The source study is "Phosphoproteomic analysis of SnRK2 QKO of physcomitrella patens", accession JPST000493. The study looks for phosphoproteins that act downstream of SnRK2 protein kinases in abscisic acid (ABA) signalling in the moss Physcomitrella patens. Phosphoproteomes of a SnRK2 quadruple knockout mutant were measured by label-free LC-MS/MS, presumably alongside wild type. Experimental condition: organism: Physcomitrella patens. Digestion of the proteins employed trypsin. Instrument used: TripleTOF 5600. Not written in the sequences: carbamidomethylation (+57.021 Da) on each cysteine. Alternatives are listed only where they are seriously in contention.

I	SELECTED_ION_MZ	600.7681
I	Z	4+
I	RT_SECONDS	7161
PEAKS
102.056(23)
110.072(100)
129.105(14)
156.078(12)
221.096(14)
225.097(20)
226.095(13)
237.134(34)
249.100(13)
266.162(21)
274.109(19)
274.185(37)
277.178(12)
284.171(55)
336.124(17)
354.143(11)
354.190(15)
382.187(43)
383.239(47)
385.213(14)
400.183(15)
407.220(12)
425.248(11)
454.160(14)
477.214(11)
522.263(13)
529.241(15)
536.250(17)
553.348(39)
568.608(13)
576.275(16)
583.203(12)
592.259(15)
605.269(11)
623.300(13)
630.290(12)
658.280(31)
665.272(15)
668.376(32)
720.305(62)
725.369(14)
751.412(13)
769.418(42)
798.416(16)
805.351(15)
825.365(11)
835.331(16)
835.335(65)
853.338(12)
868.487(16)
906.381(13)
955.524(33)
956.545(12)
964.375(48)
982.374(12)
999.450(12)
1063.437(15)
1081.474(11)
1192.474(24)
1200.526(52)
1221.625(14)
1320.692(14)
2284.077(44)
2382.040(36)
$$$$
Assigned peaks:
y2: 284.171
y3: 383.239
y5: 553.348
y5^2: 277.178
y6: 668.376
y7: 769.418
y7^2: 385.213
y8: 868.487
y9: 955.524
y11: 1221.625
y12: 1320.692
y13^2: 725.369
y14^3: 522.263
y2-H2O: 266.162
y7-H2O: 751.412
b3-H2O: 382.187
b5-H2O: 536.250
b6-H3PO4: 623.300
b8-H3PO4: 853.338
b9-H3PO4: 982.374
b10-H3PO4: 1081.474
a1: 102.056
prec-H3PO4^4: 576.275
prec^2: 1200.526
int HS: 225.097
int VH: 237.134
int EHS: 354.143
immonium H: 110.072
Peptide candidates: {"ENRPGS[+79.9663]DDEVEHSVTDGIVHK": 0.99}
PTMs: phosphorylation on S6
Formula: C95H151N30O41P
Theoretical neutral mass: 2399.0391 Da
Precursor error: +1.8 ppm
Matched intensity: 50%
Measured neutral mass: 2399.043 Da
Order not shown by the fragments: E1-D7, E11-H12, G17-I18, H20-K21